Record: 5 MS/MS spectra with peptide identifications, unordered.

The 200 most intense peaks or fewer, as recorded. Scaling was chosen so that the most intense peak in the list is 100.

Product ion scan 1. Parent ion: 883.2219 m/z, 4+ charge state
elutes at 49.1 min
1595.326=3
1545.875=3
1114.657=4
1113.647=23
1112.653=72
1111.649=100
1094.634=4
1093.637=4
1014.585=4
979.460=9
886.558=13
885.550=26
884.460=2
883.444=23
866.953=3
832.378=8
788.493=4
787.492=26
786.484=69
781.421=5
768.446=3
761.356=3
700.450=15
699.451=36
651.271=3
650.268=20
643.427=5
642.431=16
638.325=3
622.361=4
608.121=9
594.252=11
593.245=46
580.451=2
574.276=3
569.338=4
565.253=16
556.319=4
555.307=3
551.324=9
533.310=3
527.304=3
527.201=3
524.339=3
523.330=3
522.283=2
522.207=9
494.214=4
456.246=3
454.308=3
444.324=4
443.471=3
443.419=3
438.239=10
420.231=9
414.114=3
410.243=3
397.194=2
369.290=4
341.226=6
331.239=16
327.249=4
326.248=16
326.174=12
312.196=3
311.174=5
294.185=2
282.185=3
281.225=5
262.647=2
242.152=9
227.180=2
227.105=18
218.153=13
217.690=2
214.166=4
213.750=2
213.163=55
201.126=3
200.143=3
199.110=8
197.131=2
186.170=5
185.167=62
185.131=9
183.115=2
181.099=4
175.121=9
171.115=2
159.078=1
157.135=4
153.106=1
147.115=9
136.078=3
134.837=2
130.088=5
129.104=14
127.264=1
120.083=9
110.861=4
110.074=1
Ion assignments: imm H (110.074), y1-H2O+ (129.104), y1-NH3+ (130.088), y1+ (147.115), a2+ (171.115), b2-H2O+ (181.099), b2+ (199.110), y2-H2O+ (200.143), y2-NH3+ (201.126), y2+ (218.153), int. LAG (242.152), int. PTL-H2O (294.185), int. PTL (312.196), int. PEV (326.174), int. IVL (326.248), int. IVL isotope (327.249), y3+ (331.239), y7-H2O++ (341.226), y4+ (444.324), y6+ (642.431), y7+ (699.451), y7+ isotope (700.450), y8+ (786.484), y8+ isotope (787.492), y8+ 2nd isotope (788.493), y9+ (885.550), y9+ isotope (886.558), y10+ (1014.585), y11-H2O+ (1093.637), y11-NH3+ (1094.634), y11+ (1111.649), y11+ isotope (1112.653), y11+ 2nd isotope (1113.647), y11+ 3rd isotope (1114.657)
Match: TPVLSVVDM[Oxidation]HTGGEPLRIVLAGC[Carbamidomethyl]PEVSGPTLLAK [0.85]
Formula: C155H261N41O48S2 | Taxon: Homo sapiens

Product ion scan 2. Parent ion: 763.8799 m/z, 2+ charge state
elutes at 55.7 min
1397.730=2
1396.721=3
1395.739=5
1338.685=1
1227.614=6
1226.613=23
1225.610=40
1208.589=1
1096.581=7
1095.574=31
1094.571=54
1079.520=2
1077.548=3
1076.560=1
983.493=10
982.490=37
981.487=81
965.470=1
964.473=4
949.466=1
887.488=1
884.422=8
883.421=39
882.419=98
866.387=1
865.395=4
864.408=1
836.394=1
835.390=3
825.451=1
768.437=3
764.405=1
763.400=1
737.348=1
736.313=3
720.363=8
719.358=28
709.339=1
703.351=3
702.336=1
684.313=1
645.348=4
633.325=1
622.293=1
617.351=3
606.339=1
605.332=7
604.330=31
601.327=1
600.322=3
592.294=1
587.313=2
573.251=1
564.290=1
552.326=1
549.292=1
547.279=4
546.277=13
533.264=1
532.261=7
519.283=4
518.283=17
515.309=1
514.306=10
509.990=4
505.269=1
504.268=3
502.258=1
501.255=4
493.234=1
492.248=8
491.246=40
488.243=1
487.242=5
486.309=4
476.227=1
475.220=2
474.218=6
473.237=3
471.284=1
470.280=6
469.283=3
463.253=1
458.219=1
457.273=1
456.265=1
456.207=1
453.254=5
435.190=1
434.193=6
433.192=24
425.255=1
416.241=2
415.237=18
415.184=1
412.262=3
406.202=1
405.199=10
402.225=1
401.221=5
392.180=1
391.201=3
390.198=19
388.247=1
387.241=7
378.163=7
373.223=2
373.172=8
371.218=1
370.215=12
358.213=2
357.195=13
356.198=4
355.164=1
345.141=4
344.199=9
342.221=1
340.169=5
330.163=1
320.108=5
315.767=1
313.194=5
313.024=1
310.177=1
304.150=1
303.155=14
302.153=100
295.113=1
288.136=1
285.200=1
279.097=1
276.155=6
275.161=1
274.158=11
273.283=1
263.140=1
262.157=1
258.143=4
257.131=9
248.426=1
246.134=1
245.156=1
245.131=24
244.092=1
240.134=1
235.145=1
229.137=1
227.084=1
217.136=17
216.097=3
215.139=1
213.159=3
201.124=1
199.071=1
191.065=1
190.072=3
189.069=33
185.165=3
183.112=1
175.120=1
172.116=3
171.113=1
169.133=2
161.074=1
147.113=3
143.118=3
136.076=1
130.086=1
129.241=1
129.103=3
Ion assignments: y1-H2O+ (129.103), y1-NH3+ (130.086), imm Y (136.076), int. GI-CO (143.118), y1+ (147.113), a2+ (161.074), int. GI (171.113), int. LV-CO (185.165), b2+ (189.069), b2+ isotope (190.072), int. LV (213.159), int. IT (215.139), int. TN (216.097), int. IM-CO (217.136), int. VY-CO (235.145), int. NE (244.092), int. IM (245.131), int. IM isotope (246.134), y2-H2O+ (258.143), int. VY (263.140), a3+ (274.158), a3+ isotope (275.161), y2+ (276.155), int. YD (279.097), b3+ (302.153), b3+ isotope (303.155), int. DIT (330.163), int. MLV (344.199), int. TNE (345.141), int. IML (358.213), y3-NH3+ (373.172), int. VYD (378.163), y3+ (390.198), y3+ isotope (391.201), int. YDI (392.180), a4+ (405.199), a4+ isotope (406.202), b4-H2O+ (415.184), int. GIML (415.237), int. GIML isotope (416.241), b4+ (433.192), b4+ isotope (434.193), y4-H2O+ (473.237), y4-NH3+ (474.218), y4-NH3+ isotope (475.220), y4-NH3+ 2nd isotope (476.227), y4+ (491.246), y4+ isotope (492.248), a5+ (518.283), a5+ isotope (519.283), b5+ (546.277), b5+ isotope (547.279), y5+ (604.330), y5+ isotope (605.332), y5+ 2nd isotope (606.339), a6+ (617.351), b6+ (645.348), y6-NH3+ (702.336), y6+ (719.358), y6+ isotope (720.363), y7-H2O+ (864.408), y7-NH3+ (865.395), y7+ (882.419), y7+ isotope (883.421), y7+ 2nd isotope (884.422), y8+ (981.487), y8+ isotope (982.490), y8+ 2nd isotope (983.493), y9-H2O+ (1076.560), y9-NH3+ (1077.548), y9+ (1094.571), y9+ isotope (1095.574), y9+ 2nd isotope (1096.581), y10-NH3+ (1208.589), y10+ (1225.610), y10+ isotope (1226.613), y10+ 2nd isotope (1227.614), y11+ (1338.685)
Match: MGIMLVYDITNEK [0.99]
Formula: C67H111N15O21S2

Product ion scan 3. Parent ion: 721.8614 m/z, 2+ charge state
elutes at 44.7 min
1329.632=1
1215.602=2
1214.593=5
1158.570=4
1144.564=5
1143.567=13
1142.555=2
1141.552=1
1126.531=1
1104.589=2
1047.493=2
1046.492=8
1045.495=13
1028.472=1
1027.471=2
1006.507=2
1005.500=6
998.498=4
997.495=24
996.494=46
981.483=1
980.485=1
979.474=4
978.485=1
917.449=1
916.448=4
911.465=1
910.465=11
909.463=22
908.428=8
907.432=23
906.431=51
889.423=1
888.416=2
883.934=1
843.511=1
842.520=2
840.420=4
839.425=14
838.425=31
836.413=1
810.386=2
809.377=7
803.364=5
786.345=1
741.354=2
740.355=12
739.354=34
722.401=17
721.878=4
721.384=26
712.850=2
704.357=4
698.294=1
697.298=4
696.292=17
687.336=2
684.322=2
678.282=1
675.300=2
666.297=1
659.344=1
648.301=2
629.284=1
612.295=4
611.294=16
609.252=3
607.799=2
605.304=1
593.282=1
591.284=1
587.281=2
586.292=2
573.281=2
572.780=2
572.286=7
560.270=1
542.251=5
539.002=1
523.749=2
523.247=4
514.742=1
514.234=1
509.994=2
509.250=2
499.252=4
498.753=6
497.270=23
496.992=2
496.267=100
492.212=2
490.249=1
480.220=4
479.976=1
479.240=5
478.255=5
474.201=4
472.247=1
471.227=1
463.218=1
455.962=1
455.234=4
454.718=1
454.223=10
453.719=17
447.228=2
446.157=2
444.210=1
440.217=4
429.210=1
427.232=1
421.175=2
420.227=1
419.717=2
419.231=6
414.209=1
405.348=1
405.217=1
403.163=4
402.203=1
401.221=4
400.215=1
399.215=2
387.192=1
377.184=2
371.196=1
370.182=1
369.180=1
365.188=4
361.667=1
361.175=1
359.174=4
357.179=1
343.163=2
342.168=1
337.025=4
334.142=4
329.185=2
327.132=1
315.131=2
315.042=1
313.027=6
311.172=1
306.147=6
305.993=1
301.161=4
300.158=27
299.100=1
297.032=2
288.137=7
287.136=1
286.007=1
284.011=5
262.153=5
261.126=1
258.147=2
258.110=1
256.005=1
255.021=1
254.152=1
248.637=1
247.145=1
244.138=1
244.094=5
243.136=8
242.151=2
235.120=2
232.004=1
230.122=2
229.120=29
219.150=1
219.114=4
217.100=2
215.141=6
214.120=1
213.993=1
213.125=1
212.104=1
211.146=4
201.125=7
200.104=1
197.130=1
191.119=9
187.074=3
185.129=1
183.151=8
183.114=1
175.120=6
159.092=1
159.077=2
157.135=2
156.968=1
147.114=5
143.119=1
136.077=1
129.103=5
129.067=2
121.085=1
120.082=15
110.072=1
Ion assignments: imm H (110.072), imm F (120.082), imm F isotope (121.085), int. SA (159.077), y1+ (175.120), int. DA (187.074), int. AF-CO (191.119), a2+ (201.125), int. AF (219.114), b2+ (229.120), b2+ isotope (230.122), int. PH (235.120), int. QD (244.094), int. SAV (258.147), y2+ (262.153), int. AFS-H2O (288.137), b3+ (300.158), b3+ isotope (301.161), int. AFS (306.147), int. DAF (334.142), int. VQD (343.163), y6-H2O++ (361.175), y6-NH3++ (361.667), int. AFSA (377.184), y3+ (399.215), int. FSAV (405.217), a4+ (419.231), y7++ (419.717), int. DAFS (421.175), int. VQDP (440.217), b4+ (447.228), y8++ (455.234), y4-H2O+ (478.255), y4-NH3+ (479.240), y4+ (496.267), y4+ isotope (497.270), y9++ (498.753), y9++ isotope (499.252), y10++ (572.286), b6-H2O+ (587.281), b11++ (591.284), y5-H2O+ (593.282), b6+ (605.304), y11++ (607.799), y5+ (611.294), y5+ isotope (612.295), p-H2O++ (712.850), y6+ (739.354), y6+ isotope (740.355), y6+ 2nd isotope (741.354), y7+ (838.425), y7+ isotope (839.425), y8+ (909.463), y8+ isotope (910.465), y8+ 2nd isotope (911.465), y9-H2O+ (978.485), y9-NH3+ (979.474), y9-NH3+ isotope (980.485), y9-NH3+ 2nd isotope (981.483), y9+ (996.494), y9+ isotope (997.495), y9+ 2nd isotope (998.498), y10-NH3+ (1126.531), y10+ (1143.567), y10+ isotope (1144.564), y11+ (1214.593), y11+ isotope (1215.602), y12+ (1329.632)
Match: LDAFSAVQDPHSR [0.99]
Formula: C62H95N19O21 | Taxon: Homo sapiens

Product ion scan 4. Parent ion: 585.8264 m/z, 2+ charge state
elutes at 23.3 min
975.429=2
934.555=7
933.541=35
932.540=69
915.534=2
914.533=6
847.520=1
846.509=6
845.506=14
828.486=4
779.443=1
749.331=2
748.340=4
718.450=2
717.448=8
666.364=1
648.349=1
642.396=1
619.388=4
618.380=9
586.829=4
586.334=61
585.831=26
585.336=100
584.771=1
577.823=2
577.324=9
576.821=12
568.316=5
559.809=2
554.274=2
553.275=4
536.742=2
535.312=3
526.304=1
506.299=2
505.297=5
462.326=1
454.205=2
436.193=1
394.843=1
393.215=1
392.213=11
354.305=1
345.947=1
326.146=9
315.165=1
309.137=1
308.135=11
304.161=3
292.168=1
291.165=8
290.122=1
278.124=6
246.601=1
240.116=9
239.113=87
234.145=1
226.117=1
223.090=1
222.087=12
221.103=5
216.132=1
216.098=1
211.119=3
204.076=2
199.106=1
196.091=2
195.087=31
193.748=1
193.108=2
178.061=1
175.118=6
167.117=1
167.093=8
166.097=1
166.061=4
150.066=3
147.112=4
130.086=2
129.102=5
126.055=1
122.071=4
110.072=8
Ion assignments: imm H (110.072), y1-H2O+ (129.102), y1-NH3+ (130.086), y1+ (147.112), a2+ (211.119), int. SQ (216.098), y2-H2O+ (216.132), b2-H2O+ (221.103), y2+ (234.145), b2+ (239.113), b2+ isotope (240.116), y3+ (291.165), y3+ isotope (292.168), b3-H2O+ (308.135), b3-H2O+ isotope (309.137), int. SQV (315.165), b3+ (326.146), y4+ (392.213), y4+ isotope (393.215), b4-H2O+ (436.193), b4+ (454.205), y5+ (505.297), y5+ isotope (506.299), y10-H2O++ (526.304), b5+ (553.275), b5+ isotope (554.274), p-H2O++ (576.821), p-H2O++ isotope (577.324), p-H2O++ 2nd isotope (577.823), p++ (585.831), y6+ (618.380), y6+ isotope (619.388), b6-H2O+ (648.349), b6+ (666.364), y7+ (717.448), y7+ isotope (718.450), b7+ (779.443), y8-NH3+ (828.486), y8+ (845.506), y8+ isotope (846.509), y9-H2O+ (914.533), y9-H2O+ isotope (915.534), y9+ (932.540), y9+ isotope (933.541)
Match: THSQVLLTGSK [0.99]
Formula: C50H87N15O17 | Taxon: Homo sapiens

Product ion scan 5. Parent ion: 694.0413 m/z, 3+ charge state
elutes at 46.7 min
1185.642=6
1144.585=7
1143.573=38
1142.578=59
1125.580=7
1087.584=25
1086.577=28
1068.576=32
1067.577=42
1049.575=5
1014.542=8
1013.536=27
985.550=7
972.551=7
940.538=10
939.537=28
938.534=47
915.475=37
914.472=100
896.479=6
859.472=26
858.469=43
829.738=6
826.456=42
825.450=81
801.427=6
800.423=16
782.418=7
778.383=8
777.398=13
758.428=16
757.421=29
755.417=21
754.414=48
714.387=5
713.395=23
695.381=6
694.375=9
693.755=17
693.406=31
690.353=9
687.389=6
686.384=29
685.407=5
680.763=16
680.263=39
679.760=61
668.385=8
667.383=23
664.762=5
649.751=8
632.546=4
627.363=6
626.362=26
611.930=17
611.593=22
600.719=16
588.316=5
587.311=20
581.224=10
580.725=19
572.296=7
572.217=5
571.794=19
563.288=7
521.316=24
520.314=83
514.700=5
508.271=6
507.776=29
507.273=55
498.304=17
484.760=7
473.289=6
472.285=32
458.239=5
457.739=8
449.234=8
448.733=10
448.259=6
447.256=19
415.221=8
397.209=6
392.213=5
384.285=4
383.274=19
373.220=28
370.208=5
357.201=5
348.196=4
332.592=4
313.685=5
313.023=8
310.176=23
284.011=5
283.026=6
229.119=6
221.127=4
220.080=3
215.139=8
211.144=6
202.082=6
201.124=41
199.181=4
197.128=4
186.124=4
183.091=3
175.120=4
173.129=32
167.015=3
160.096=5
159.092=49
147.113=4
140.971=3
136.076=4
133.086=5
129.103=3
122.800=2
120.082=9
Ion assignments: imm F (120.082), y1-H2O+ (129.103), imm Y (136.076), y1+ (147.113), int. ID-CO (201.124), int. SN (202.082), int. PI (211.144), int. ID (229.119), y2+ (310.176), b5++ (313.685), b6-H2O++ (348.196), b6++ (357.201), b3+ (383.274), b8-H2O++ (448.733), b8-H2O++ isotope (449.234), b8++ (457.739), b8++ isotope (458.239), b4+ (498.304), b9++ (507.273), b9++ isotope (507.776), y4+ (520.314), y4+ isotope (521.316), b10++ (571.794), b10++ isotope (572.296), b5+ (626.362), b5+ isotope (627.363), y5+ (667.383), y5+ isotope (668.385), b6+ (713.395), y6+ (754.414), y6+ isotope (755.417), b7-H2O+ (782.418), b7+ (800.423), b7+ isotope (801.427), y7+ (825.450), y7+ isotope (826.456), b8+ (914.472), b8+ isotope (915.475), y8+ (938.534), y8+ isotope (939.537), y8+ 2nd isotope (940.538), b9+ (1013.536), b9+ isotope (1014.542), y9-H2O+ (1049.575), y9+ (1067.577), y9+ isotope (1068.576), b10+ (1142.578), b10+ isotope (1143.573), b10+ 2nd isotope (1144.585)
Match: RIIDQSSNVEIASFPIYK [0.99]
Formula: C94H150N24O29 | Taxon: Homo sapiens

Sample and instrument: The biological source of the sample is Homo sapiens. The method of fragmentation was HCD.